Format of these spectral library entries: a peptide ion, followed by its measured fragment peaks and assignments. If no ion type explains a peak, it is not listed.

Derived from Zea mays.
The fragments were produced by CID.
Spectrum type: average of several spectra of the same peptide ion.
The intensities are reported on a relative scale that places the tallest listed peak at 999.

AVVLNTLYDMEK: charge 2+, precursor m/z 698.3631
* 270.177 ... 260 [b3]
* 327.195 ... 75 [int(VLN)]
* 383.257 ... 134 [b4]
* 392.173 ... 34 [int(LYD)]
* 407.194 ... 74 [y3]
* 428.246 ... 71 [int(VLNT)]
* 498.718 ... 113 [y8-NH3 2+]
* 522.214 ... 256 [y4]
* 555.261 ... 102 [y9-NH3 2+]
* 563.768 ... 48 [y9 2+]
* 598.348 ... 114 [b6]
* 604.295 ... 91 [y10-H2O 2+]
* 613.301 ... 65 [y10 2+]
* 685.278 ... 526 [y5]
* 693.424 ... 40 [b7-H2O]
* 798.357 ... 512 [y6]
* 881.387 ... 73 [y7-H2O]
* 899.406 ... 579 [y7]
* 995.431 ... 95 [y8-H2O]
* 996.424 ... 256 [y8-NH3]
* 1013.445 ... 999 [y8]
* 1109.496 ... 113 [y9-NH3]
* 1120.543 ... 44 [b10]
* 1126.532 ... 647 [y9]
* 1208.565 ... 69 [y10-NH3]
* 1225.600 ... 327 [y10]
Certainty: secure

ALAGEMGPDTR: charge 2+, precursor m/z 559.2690
* 256.160 ... 44 [b3]
* 258.103 ... 63 [int(AGE)]
* 276.163 ... 144 [y2]
* 389.142 ... 42 [int(AGEM)]
* 442.219 ... 57 [b5]
* 488.237 ... 145 [y4]
* 528.236 ... 66 [y5-NH3]
* 545.260 ... 603 [y5]
* 550.258 ... 33 [parent-H2O 2+]
* 676.297 ... 544 [y6]
* 787.333 ... 63 [y7-H2O]
* 805.337 ... 226 [y7]
* 862.360 ... 774 [y8]
* 933.396 ... 999 [y9]
Certainty: secure

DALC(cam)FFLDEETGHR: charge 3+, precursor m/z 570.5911
* 300.149 ... 172 [b3]
* 455.174 ... 299 [int(C(cam)FF)]
* 470.240 ... 233 [y4]
* 552.255 ... 317 [y9 2+]
* 599.285 ... 323 [y5]
* 625.787 ... 353 [y10 2+]
* 705.802 ... 750 [y11 2+]
* 825.339 ... 92 [y7-H2O]
* 843.345 ... 999 [y7]
* 956.424 ... 193 [y8]
* 1103.506 ... 801 [y9]
Certainty: secure